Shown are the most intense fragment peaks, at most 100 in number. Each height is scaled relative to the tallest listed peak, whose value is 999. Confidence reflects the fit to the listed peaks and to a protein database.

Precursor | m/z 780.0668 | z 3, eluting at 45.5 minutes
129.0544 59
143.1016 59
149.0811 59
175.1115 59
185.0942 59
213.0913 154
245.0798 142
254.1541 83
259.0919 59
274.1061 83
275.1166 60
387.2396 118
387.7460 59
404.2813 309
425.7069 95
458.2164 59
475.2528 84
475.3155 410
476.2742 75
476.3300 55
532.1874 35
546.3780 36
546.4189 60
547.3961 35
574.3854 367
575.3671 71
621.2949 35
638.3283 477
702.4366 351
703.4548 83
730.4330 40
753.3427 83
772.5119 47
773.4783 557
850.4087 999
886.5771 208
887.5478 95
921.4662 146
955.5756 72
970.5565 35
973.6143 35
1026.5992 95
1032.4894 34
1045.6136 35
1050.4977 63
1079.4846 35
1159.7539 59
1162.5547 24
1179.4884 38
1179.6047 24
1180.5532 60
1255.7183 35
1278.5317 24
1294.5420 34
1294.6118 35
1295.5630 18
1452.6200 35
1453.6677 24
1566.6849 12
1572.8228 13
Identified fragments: y(6) 638.3283; y(7) 753.3427; y(8) 850.4087; y(8)++ 425.7069; y(10) 1050.4977; y(12) 1294.5420; y(14) 1452.6200; b(1) 404.2813; b(2) 475.3155; b(3) 574.3854; b(4) 702.4366; b(5) 773.4783; b(6) 886.5771; b(7) 973.6143; y(6)-NH3 621.2949; y(10)-H2O 1032.4894; b(7)-H2O 955.5756; int. EE 259.0919
Potential peptides:
1) [iTRAQ8plex]-VAVQAISADEEAPDYGSGVR - 99%
Modifications: an iTRAQ 8-plex tag on the N-terminus; Precursor error: +1.3 ppm; Species: Homo sapiens; Stretches of unproven order: D9-E10, E11-A12, Y15-R20

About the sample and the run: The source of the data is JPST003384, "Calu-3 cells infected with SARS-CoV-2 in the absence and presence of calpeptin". Derived from Homo sapiens. The sample: strain: Calu-3; material: cells. Proteins were subjected to digestion with trypsin. MS instrument: TripleTOF 5600.